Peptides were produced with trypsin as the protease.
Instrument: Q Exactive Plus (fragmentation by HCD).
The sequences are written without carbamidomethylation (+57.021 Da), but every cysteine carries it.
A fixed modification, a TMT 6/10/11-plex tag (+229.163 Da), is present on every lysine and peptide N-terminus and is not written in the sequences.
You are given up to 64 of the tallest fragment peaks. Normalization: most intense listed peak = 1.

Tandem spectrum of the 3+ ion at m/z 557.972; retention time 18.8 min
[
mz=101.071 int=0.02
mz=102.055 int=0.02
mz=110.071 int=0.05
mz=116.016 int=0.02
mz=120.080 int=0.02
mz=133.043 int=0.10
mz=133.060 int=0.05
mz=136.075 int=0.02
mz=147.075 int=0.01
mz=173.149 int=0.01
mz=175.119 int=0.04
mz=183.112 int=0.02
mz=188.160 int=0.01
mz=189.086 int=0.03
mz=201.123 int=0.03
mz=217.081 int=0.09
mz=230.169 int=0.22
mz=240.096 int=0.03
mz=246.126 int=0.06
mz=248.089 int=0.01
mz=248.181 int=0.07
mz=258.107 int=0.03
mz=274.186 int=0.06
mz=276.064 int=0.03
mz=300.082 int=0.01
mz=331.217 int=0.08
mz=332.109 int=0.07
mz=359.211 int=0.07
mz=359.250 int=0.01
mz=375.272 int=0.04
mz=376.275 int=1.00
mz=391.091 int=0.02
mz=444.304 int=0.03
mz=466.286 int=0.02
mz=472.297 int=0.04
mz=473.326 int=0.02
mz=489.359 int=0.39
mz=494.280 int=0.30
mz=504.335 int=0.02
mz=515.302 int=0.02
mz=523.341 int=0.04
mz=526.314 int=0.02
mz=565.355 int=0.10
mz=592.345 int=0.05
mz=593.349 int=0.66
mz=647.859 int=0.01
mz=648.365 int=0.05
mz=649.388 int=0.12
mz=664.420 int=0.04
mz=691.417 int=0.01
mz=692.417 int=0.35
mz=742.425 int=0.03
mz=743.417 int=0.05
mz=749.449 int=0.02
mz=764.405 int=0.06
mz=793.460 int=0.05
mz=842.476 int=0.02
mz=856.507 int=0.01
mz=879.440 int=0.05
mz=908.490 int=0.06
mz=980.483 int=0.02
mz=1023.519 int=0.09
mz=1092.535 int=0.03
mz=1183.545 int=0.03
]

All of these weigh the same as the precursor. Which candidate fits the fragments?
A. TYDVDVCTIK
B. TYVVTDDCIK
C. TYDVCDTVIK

Candidate B: TYVVTDDCIK. Matched fragment ions of the b and y series: 5 for A, 13 for B and 5 for C.

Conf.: near certain, 99%
Peak assignments: 133.04: imm. C(cam), 136.08: imm. Y, 183.11: internal VT-H2O, 189.09: internal TD-CO, 201.12: internal VT, 217.08: internal TD, 230.17: tag ion, 276.06: internal DC, 331.22: b1, 332.11: internal TDD, 359.25: y1-NH3, 376.28: y1, 391.09: internal DDC, 466.29: a2, 489.36: y2, 494.28: b2, 565.36: a3, 593.35: b3, 649.39: y3, 664.42: a4, 692.42: b4, 793.46: b5, 879.44: y5, 908.49: b6, 980.48: y6, 1023.52: b7, 1183.55: b8